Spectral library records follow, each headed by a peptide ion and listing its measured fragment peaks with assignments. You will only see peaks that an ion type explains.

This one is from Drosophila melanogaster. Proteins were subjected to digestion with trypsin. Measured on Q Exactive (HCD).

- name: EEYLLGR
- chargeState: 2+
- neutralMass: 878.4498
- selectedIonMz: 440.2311
# Product m/z	intensity %	label
102.055	13	a1
136.075	100	Y immonium
143.118	19	int(LG-CO)
158.092	10	y1-NH3
171.112	7	int(LG)
175.119	33	y1
215.113	9	y2-NH3
231.094	14	a2
232.140	36	y2
241.081	9	b2-H2O
345.223	52	y3
458.307	36	y4
621.372	33	y5
Reliability: high